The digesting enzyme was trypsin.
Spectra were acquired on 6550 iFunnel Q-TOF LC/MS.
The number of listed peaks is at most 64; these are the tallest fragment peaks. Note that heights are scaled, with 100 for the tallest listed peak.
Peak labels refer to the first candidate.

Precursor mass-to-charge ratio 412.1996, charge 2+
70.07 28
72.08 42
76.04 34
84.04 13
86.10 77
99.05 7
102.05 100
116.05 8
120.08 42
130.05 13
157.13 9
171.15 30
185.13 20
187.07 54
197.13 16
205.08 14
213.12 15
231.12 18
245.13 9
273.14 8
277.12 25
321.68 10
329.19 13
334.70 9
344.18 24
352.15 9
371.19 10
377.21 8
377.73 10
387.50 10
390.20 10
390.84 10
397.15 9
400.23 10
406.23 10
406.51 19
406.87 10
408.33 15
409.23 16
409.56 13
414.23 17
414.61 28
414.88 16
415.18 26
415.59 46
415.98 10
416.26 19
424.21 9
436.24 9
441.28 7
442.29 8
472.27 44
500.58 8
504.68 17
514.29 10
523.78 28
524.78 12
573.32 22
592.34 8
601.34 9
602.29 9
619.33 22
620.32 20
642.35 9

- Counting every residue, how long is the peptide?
  Length: 7 residues.

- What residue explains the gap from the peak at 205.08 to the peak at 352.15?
  The peaks are 147.07 apart, matching phenylalanine (F) with residue mass 147.07.

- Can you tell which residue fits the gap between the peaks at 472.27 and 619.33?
  Measured gap 147.06 versus residue mass 147.07: a match to phenylalanine (F).

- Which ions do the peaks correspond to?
  72.08: V immonium, 76.04: y1, 84.04: E-H2O immonium, 86.10: L/I immonium, 102.05: E immonium, 120.08: F immonium, 187.07: y2-H2O, 205.08: y2, 231.12: b2, 352.15: y3, 472.27: b4, 602.29: b5-NH3, 619.33: b5

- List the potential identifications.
  MVIQFEG
Probability: 0.95
Also possible: nothing close

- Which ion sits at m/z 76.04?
  m/z 76.04 is labelled y1, which refers to the last residue (G), charge 1+.

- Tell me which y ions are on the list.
  y1, y2 and y3.

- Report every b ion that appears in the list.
  b2, b4 and b5.

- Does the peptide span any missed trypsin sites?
  None were missed.